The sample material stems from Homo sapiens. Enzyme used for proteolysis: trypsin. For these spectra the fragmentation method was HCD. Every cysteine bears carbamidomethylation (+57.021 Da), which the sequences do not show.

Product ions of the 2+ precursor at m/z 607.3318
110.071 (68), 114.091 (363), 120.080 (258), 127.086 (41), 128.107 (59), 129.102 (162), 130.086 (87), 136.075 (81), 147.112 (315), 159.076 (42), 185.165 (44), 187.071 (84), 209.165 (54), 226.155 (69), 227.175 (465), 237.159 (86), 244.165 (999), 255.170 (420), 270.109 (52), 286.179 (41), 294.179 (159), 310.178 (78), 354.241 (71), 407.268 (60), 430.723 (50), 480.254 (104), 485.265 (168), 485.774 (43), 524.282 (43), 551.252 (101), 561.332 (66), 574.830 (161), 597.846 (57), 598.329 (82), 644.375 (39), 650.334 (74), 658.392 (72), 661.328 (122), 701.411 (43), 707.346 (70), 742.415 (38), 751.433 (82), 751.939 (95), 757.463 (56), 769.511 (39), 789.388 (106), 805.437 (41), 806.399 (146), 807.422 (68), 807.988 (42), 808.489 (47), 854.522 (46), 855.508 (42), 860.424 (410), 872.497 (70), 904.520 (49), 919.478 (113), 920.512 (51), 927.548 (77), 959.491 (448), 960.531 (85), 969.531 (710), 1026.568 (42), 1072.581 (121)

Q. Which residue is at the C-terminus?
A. K, that is, lysine.

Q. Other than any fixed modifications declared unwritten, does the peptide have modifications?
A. Affirmative: acetylation on the N-terminus.

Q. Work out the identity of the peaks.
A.
immonium H: 110.07
a1: 114.09
y1-H2O: 129.10
y1-NH3: 130.09
immonium Y: 136.08
y1: 147.11
a2: 227.18
b2-H2O: 237.16
b2: 255.17
y2: 310.18
b3: 354.24
b4-H2O: 407.27
y7++: 430.72
y8++: 480.25
y4: 524.28
prec-H2O++: 598.33
y5: 661.33
y6: 789.39
y7: 860.42
y8: 959.49
y9: 1072.58

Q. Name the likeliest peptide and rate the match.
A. {"(+42.01)-VLVAQHDVYK": "99%"}

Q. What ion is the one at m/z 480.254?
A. The ion at m/z 480.254 is y8++, corresponding to the last 8 residues (VAQHDVYK), charge 2+.

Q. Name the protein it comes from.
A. Electron transfer flavoprotein subunit alpha, mitochondrial (ETFA, P13804), residues 76 to 85.